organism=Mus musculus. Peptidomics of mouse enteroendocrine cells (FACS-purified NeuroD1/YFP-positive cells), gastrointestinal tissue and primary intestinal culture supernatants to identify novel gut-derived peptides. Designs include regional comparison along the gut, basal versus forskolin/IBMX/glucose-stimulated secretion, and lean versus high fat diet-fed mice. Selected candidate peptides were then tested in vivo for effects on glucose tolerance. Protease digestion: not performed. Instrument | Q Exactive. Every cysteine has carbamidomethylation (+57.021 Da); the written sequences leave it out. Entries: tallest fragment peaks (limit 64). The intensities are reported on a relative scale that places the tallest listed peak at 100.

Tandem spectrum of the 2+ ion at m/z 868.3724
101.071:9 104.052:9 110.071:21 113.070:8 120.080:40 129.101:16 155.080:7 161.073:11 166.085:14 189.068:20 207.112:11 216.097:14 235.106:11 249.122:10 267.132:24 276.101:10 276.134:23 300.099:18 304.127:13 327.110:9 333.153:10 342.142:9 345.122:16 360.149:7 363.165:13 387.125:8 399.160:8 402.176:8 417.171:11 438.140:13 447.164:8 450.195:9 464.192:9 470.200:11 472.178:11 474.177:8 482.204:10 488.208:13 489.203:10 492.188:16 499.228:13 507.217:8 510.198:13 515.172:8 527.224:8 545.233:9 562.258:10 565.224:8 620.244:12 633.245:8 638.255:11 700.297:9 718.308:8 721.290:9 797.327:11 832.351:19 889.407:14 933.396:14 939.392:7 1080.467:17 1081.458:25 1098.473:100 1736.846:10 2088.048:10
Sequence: GMSSFQPGFGSAGGSNTF
Reliability: 90%
Theoretical neutral mass: 1734.7308 Da
Share of listed intensity explained: 57%
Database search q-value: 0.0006
Source protein: Keratin, type II cytoskeletal 8 (Krt8, P11679)
Protein positions: 444-461
Organism: Mus musculus
Precursor neutral mass: 1734.730 Da
Ions assigned: 166.085 -> y1, 267.132 -> y2, 797.327 -> y9, 1098.473 -> y12, 189.068 -> b2, 276.101 -> b3, 510.198 -> b5, 638.255 -> b6, 939.392 -> b9, 249.122 -> y2-H2O, 363.165 -> y3-H2O, 450.195 -> y4-H2O, 507.217 -> y5-H2O, 565.224 -> y6-NH3, 1080.467 -> y12-H2O, 1081.458 -> y12-NH3, 345.122 -> b4-H2O, 492.188 -> b5-H2O, 620.244 -> b6-H2O, 161.073 -> a2, 482.204 -> a5, 155.080 -> internal PG, 207.112 -> internal SF-CO, 216.097 -> internal NT, 235.106 -> internal SF, 276.134 -> internal FQ, 360.149 -> internal GSNT, 101.071 -> Imm-Q, 104.052 -> Imm-M, 120.080 -> Imm-F